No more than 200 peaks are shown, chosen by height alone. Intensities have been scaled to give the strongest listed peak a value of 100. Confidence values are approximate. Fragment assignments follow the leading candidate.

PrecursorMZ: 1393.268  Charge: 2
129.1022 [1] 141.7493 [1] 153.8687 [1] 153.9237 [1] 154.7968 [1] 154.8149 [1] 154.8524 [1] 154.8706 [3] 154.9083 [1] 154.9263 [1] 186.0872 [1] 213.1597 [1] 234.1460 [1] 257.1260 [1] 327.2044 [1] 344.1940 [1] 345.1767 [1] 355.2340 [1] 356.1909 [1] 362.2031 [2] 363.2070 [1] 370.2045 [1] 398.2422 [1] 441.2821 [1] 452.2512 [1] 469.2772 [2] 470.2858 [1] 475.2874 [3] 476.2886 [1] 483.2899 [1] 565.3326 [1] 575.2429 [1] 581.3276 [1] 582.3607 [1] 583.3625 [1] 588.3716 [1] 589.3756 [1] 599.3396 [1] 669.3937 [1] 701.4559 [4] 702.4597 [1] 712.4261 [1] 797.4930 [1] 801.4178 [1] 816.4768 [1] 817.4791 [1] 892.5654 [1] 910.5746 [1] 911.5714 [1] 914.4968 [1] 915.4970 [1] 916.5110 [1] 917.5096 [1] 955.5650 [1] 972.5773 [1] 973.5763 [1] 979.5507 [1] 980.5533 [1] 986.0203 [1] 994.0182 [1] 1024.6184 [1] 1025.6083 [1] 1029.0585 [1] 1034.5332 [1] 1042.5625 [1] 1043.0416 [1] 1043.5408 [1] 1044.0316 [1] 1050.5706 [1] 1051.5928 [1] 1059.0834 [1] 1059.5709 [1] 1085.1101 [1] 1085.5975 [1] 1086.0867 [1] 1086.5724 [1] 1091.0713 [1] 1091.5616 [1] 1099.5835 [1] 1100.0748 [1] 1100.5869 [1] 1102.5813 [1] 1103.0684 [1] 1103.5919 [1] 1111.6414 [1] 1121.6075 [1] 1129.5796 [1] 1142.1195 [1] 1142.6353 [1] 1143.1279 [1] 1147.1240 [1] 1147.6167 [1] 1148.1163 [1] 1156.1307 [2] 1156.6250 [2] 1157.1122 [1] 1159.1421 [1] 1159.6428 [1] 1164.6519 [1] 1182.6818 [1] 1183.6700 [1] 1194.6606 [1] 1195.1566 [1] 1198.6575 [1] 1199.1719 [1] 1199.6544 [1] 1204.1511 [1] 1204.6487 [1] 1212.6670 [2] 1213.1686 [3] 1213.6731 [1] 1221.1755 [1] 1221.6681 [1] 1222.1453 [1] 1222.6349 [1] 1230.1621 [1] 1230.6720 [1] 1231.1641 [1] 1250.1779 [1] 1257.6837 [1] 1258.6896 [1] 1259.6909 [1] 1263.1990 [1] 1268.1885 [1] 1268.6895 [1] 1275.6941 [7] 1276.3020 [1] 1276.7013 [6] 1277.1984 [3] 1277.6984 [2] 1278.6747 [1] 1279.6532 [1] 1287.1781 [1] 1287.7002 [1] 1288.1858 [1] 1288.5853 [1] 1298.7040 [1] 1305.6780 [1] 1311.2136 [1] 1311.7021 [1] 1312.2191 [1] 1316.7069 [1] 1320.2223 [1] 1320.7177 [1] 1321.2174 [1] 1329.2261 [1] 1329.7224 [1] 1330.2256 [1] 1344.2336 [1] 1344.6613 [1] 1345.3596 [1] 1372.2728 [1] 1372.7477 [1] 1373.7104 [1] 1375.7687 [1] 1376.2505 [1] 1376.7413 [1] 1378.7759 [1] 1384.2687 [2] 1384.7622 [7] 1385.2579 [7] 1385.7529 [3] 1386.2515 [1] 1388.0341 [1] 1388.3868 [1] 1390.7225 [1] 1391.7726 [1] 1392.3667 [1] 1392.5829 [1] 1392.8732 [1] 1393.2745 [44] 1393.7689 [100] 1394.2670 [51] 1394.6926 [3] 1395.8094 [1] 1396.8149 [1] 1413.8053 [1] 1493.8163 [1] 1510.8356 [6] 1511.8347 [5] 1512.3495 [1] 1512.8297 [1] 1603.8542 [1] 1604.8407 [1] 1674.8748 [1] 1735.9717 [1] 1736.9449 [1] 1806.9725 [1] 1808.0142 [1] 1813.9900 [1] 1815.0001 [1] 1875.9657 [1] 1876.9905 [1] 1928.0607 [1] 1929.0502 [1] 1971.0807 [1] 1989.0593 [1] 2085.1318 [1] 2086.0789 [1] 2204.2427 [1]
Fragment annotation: 234.1460 = y2 +SK, 362.2031 = y3 +Q, 475.2874 = y4 +I, 588.3716 = y5 +L, 701.4559 = y6 +L, 816.4768 = y7 +D, 979.5507 = y8 +Y, 1050.5706 = y9 +A, 1121.6075 = y10 +A, 1275.6941 = y12 +PG, 1390.7225 = y13 +D, 1603.8542 = y15 +GR, 1674.8748 = y16 +A, 1875.9657 = y18 +NS, 1989.0593 = y19 +L, 1059.0834 = y20 2+ +K, 1102.5813 = y21 2+ +S, 1159.1421 = y22 2+ +I, 1194.6606 = y23 2+ +A, 1230.1621 = y24 2+ +A, 1287.1781 = y25 2+ +N, 213.1597 = b2 +VI, 327.2044 = b3 +N, 398.2422 = b4 +A, 469.2772 = b5 +A, 582.3607 = b6 +I, 669.3937 = b7 +S, 797.4930 = b8 +K, 910.5746 = b9 +L, 1024.6184 = b10 +N, 1111.6414 = b11 +S, 1182.6818 = b12 +A, 1395.8094 = b14 +GR, 1510.8356 = b15 +D, 1735.9717 = b18 +PGA, 1806.9725 = b19 +A, 1043.0416 = b21 2+ +YD, 1099.5835 = b22 2+ +L, 1156.1307 = b23 2+ +L, 1212.6670 = b24 2+ +I, 1320.2223 = b26 2+ +QS, 129.1022 = y1-H2O, 344.1940 = y3-H2O, 345.1767 = y3-NH3, 1257.6837 = y12-H2O, 1258.6896 = y12-NH3, 1373.7104 = y13-NH3, 986.0203 = y19-H2O 2+, 1221.1755 = y24-H2O 2+, 1278.6747 = y25-NH3 2+, 452.2512 = b5-NH3, 565.3326 = b6-NH3, 892.5654 = b9-H2O, 1378.7759 = b14-NH3, 1493.8163 = b15-NH3, 1034.5332 = b21-NH3 2+, 1091.0713 = b22-NH3 2+, 1147.1240 = b23-H2O 2+, 1204.1511 = b24-NH3 2+, 1268.1885 = b25-NH3 2+, 1311.2136 = b26-H2O 2+, 1311.7021 = b26-NH3 2+, 441.2821 = a5, 1384.2687 = parent-H2O 2+, 1384.7622 = parent-NH3 2+, 1393.2745 = parent 2+, 186.0872 = int. NA, 257.1260 = int. NAA, 355.2340 = int. LIQ, 575.2429 = int. PGAAYD, 363.2070 = y3 isotope, 476.2886 = y4 isotope, 583.3625 = b6 isotope, 589.3756 = y5 isotope, 702.4597 = y6 isotope, 817.4791 = y7 isotope, 911.5714 = b9 isotope, 980.5533 = y8 isotope, 1043.5408 = b21 2+ isotope, 1147.6167 = b23-H2O 2+ isotope, 1148.1163 = b23-H2O 2+ 2nd isotope, 1156.6250 = b23 2+ isotope, 1159.6428 = y22 2+ isotope, 1195.1566 = y23 2+ isotope, 1204.6487 = b24-NH3 2+ isotope, 1213.1686 = b24 2+ isotope, 1213.6731 = b24 2+ 2nd isotope, 1221.6681 = y24-H2O 2+ isotope, 1230.6720 = y24 2+ isotope, 1231.1641 = y24 2+ 2nd isotope, 1259.6909 = y12-NH3 isotope, 1268.6895 = b25-NH3 2+ isotope, 1276.7013 = y12 isotope, 1277.6984 = y12 2nd isotope, 1320.7177 = b26 2+ isotope, 1321.2174 = b26 2+ 2nd isotope, 1385.2579 = parent-NH3 2+ isotope, 1385.7529 = parent-NH3 2+ 2nd isotope, 1386.2515 = parent-NH3 2+ 3rd isotope, 1393.7689 = parent 2+ isotope, 1394.2670 = parent 2+ 2nd isotope, 1396.8149 = b14 isotope, 1511.8347 = b15 isotope, 1512.8297 = b15 2nd isotope
Sequence: VINAAISKLNSAGRDPGAAYDLLIQSK - near certain
Mods: none
Molecular formula: C122H205N35O39
Calculated mass: 2784.5134 Da
Explained intensity: 87%
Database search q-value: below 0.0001
From protein: Uncharacterized protein (Amuc_1910, B2UNK8)
Protein positions: 50-76
Stretches of unproven order: V1-I2, G13-R14, P16-G17

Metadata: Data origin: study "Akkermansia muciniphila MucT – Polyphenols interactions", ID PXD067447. The sample originates from Akkermansia muciniphila ATCC BAA-835. Sample conditions: strain: MucT (ATCC BAA-835); material: cells; medium: basal medium; treatment: vehicle control; time: 21 h. The protease used was trypsin. How were the spectra acquired? On Orbitrap Exploris 480, using HCD.